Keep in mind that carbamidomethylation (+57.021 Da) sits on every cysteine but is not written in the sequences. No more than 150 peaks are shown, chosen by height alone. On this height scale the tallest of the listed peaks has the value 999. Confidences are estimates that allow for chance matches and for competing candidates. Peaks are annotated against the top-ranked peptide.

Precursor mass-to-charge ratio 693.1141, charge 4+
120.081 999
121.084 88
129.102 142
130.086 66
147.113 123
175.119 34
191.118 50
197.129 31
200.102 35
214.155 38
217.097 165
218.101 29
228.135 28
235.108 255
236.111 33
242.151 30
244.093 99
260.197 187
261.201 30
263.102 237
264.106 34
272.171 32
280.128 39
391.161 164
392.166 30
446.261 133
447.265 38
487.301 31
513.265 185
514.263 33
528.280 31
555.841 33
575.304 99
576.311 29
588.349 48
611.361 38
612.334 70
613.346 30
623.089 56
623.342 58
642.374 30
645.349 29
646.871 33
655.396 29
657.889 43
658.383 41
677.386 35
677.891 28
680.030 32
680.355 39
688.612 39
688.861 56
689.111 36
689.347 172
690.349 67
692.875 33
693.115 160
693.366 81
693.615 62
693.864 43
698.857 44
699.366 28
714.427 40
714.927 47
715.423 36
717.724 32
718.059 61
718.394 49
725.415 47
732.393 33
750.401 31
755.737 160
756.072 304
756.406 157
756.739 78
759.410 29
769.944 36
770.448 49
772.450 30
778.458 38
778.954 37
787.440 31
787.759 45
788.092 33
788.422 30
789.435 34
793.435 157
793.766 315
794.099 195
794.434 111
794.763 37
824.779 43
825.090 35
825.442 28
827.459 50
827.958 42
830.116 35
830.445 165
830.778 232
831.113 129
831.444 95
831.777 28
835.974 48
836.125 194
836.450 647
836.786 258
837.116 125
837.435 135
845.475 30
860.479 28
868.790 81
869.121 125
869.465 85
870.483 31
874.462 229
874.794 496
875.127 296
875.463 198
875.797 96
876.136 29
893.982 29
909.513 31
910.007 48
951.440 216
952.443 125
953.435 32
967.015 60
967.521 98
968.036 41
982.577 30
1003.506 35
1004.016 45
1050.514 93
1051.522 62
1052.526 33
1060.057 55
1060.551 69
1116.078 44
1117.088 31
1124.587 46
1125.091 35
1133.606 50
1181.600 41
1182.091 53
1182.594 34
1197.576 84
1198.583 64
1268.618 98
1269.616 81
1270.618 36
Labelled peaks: y1+ +K (147.113), y2+ +I (260.197), y4+ +GE (446.261), y5+ +E (575.304), y6+ +N (689.347), y8+ +DF (951.440), y9+ +V (1050.514), y10+ +F (1197.576), y11+ +A (1268.618), y12++ +K (698.857), y17+++ (680.030), y18+++ +I (717.724), y19+++ +N (755.737), y20+++ +L (793.435), y21+++ +Q (836.125), y22+++ +D (874.462), b2+ +FD (263.102), b3+ +Q (391.161), b15++ (909.513), b16++ +D (967.015), y1-H2O+ (129.102), y1-NH3+ (130.086), y19-NH3++ (1124.587), b20-H2O++ (1181.600), a2+ (235.108), precursor-NH3++++ (688.612), internal QL-CO (214.155), internal LN (228.135), internal QL (242.151), internal DQ (244.093), imm. F (120.081), imm. F M+1 (121.084), a2+ M+1 (236.111), y2+ M+1 (261.201), b2+ M+1 (264.106), b3+ M+1 (392.166), y4+ M+1 (447.265), y5+ M+1 (576.311), precursor-NH3++++ M+1 (688.861), precursor-NH3++++ M+2 (689.111), y6+ M+1 (690.349), y18+++ M+1 (718.059), y18+++ M+2 (718.394), y19+++ M+1 (756.072), y19+++ M+2 (756.406), y19+++ M+3 (756.739), y20+++ M+1 (793.766), y20+++ M+2 (794.099), y20+++ M+3 (794.434), y22+++ M+1 (874.794), y22+++ M+2 (875.127), y22+++ M+3 (875.463), b15++ M+1 (910.007), y8+ M+1 (952.443), b16++ M+1 (967.521), y9+ M+1 (1051.522), y9+ M+2 (1052.526), y19-NH3++ M+1 (1125.091), y10+ M+1 (1198.583), y11+ M+1 (1269.616), y11+ M+2 (1270.618)
Proposed sequence: FDQLNIQRTQKKAFVDFNEGEIK at M+1 (prob. 80%); or other (prob. 20%)
Precursor neutral mass: 2768.427 Da (M+1 peak)

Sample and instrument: Origin (species): Homo sapiens. The digest was prepared with trypsin. Fragmentation | HCD.